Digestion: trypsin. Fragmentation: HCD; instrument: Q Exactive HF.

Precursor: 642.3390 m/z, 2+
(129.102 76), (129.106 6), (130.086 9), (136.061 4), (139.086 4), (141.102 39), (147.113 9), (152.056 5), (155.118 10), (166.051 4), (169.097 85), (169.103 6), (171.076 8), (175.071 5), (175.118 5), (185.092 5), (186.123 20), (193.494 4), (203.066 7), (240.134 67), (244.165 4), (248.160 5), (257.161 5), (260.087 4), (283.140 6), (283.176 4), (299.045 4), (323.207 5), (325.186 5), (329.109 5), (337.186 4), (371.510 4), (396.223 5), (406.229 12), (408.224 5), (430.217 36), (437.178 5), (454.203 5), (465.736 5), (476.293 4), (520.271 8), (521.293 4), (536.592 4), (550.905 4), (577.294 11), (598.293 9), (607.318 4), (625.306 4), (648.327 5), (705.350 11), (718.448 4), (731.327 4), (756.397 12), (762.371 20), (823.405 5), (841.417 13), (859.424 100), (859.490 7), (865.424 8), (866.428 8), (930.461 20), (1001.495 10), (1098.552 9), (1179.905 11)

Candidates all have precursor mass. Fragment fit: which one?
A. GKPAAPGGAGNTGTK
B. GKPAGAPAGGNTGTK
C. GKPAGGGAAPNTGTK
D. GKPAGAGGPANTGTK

It's A: GKPAAPGGAGNTGTK. The b and y ions that match come to 16 for A, 12 for B, 10 for C and 10 for D.

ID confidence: 99%
Fragment ions: y10 (859.424) | b2-NH3 (169.097) | y1-H2O (129.102) | internal PAA (240.134) | y10++ (430.217) | b2 (186.123) | y11 (930.461) | y9 (762.371) | y10-H2O (841.417) | y4 (406.229) | y8 (705.350) | y6 (577.294) | y12 (1001.495) | y1-NH3 (130.086) | y13 (1098.552) | y1 (147.113) | y5 (520.271) | internal APGG (283.140) | internal PGGAGN (454.203) | y11++ (465.736) | y7 (648.327) | y2 (248.160) | b5-NH3 (408.224) | b3 (283.176) | b4-NH3 (337.186)